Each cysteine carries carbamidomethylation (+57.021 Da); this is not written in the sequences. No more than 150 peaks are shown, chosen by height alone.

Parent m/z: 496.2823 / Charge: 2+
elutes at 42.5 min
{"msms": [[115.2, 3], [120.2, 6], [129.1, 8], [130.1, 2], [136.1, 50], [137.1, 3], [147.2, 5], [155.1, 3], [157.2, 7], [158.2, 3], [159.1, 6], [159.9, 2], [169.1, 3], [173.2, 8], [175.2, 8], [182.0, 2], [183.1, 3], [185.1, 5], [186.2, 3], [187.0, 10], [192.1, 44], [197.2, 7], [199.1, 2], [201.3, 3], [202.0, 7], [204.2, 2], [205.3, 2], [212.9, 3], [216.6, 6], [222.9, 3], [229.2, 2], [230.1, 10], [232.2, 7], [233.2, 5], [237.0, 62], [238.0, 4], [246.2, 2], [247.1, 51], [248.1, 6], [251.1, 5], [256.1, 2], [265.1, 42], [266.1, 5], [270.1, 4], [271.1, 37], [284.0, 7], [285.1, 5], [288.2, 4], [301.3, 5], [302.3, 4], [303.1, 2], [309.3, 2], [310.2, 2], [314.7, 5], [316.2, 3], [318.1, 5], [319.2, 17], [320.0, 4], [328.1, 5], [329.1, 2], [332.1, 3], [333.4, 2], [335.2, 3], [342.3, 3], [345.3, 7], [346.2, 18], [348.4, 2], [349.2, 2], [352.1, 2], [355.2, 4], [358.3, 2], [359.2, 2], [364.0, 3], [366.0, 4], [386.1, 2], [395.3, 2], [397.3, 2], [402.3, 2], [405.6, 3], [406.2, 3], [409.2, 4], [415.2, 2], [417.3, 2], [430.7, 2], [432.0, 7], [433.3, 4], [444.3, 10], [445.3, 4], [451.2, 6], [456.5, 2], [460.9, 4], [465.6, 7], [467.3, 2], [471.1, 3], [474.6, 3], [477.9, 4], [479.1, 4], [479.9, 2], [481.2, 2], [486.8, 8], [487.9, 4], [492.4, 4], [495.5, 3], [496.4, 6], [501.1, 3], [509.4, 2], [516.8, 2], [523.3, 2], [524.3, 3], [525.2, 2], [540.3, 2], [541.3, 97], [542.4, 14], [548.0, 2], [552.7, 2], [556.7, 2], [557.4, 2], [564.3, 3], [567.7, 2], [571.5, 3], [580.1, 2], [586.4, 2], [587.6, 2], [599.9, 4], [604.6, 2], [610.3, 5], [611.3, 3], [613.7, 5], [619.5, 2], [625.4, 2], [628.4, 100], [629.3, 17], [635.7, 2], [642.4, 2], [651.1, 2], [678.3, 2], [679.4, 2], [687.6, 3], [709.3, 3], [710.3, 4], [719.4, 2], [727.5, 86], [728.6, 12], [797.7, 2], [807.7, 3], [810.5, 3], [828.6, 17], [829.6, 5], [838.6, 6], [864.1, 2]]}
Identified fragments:
m/z 175.2: y1
m/z 232.2: y2
m/z 237.0: a2
m/z 247.1: b2-H2O
m/z 265.1: b2
m/z 271.1: y5^2
m/z 345.3: y3
m/z 346.2: b3-H2O
m/z 433.3: b4-H2O
m/z 444.3: y4
m/z 445.3: y4 13C
m/z 451.2: b4
m/z 541.3: y5
m/z 542.4: y5 13C
m/z 628.4: y6
m/z 727.5: y7
m/z 728.6: y7 13C
m/z 828.6: y8
m/z 829.6: y8 13C
Matches:
1) YTVSPVIGR 99%
PTMs: none
Theoretical neutral mass: 990.5498 Da
Precursor mass error: +0.2 ppm
Matched intensity: 51%
Bonds covered: 8 of 8
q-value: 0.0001
From protein: Alpha/beta hydrolase (KEC54_00270, A0AAX3WH99)
Residues: 198-206
Taxon: Methylorubrum extorquens
Observed mass: 990.550 Da
Order not fixed by the main ion series: none

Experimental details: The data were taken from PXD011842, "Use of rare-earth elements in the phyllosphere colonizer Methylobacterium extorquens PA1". The biological source of the sample is Methylorubrum extorquens PA1. Experimental condition: strain: PA1; material: bacterial cells; setting: in planta (Arabidopsis thaliana phyllosphere). Digestion enzyme: trypsin. Acquisition details: instrument Orbitrap Fusion, fragmentation HCD. Fragment tolerance: 0.5 m/z.